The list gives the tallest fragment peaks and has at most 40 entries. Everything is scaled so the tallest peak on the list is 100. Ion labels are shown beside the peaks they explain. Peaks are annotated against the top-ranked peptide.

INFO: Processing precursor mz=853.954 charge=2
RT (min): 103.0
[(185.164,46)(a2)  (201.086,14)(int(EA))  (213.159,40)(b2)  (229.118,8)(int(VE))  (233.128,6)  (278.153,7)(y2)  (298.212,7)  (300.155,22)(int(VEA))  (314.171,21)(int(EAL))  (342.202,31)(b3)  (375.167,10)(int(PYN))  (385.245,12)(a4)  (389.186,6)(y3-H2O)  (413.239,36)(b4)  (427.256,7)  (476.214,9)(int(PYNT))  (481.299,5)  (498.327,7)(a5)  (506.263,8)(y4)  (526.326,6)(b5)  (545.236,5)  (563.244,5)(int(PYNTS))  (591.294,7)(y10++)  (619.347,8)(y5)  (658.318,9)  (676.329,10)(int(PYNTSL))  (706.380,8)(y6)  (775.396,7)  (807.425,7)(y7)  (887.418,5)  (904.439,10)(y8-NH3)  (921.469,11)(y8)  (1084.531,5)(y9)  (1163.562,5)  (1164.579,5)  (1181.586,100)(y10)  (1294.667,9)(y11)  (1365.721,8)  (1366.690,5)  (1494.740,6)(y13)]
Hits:
1) LVEALPYNTSLVEMK: very high
Mods: none
Molecular formula: C77H127N17O24S
Protein match: Tropomodulin-1 (TMOD1, P28289)
Position in protein: 272-286
Neutral mass: 1705.893 Da
Order not fixed by the main ion series: L1-V2, V12-E13, M14-K15

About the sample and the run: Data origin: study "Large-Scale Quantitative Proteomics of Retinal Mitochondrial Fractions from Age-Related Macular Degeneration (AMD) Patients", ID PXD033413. The sample was taken from Homo sapiens. Proteolysis: trypsin. The mass spectrometer used for acquisition was Orbitrap Fusion Lumos.